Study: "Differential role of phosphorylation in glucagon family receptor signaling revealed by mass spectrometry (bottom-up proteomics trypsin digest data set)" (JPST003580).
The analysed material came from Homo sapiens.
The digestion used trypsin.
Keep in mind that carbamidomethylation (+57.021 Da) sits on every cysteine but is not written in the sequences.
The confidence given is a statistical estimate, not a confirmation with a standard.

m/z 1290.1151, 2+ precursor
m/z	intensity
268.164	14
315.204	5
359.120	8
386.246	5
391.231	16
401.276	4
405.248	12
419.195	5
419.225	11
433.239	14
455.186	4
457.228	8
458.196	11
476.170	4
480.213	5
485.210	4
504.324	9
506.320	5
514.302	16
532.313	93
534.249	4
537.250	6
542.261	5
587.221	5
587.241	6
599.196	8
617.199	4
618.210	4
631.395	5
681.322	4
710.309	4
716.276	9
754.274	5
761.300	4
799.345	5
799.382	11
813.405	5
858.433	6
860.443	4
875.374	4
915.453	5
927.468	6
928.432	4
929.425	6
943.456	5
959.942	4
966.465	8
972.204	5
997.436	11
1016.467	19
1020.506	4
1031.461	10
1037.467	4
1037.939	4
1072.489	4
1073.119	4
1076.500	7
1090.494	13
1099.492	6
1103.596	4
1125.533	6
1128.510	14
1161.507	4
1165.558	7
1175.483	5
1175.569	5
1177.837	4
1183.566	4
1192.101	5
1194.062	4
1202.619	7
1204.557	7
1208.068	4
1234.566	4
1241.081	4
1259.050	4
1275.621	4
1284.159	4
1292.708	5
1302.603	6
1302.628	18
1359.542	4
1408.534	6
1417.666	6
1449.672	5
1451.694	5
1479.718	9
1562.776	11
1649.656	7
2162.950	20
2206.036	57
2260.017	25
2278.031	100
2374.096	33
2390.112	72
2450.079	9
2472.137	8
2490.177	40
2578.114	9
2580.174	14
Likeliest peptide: ITAFVPNDGCLNFIEENDEVLVA - fairly confident
Modified residues: only the fixed ones | Formula: C114H175N27O39S | Theoretical neutral mass: 2578.2261 Da | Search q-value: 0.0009
Ions assigned:
  401.276 y4
  433.239 b4
  532.313 b5
  858.433 b8
  915.453 b9
  1302.603 b12
  1449.672 b13
  1562.776 b14
  2278.031 b20
  2490.177 b22
  268.164 b3-H2O
  514.302 b5-H2O
  2260.017 b20-H2O
  2374.096 b21-NH3
  2472.137 b22-H2O
  405.248 a4
  359.120 END internal
  419.225 TAFV internal
  457.228 DEVL internal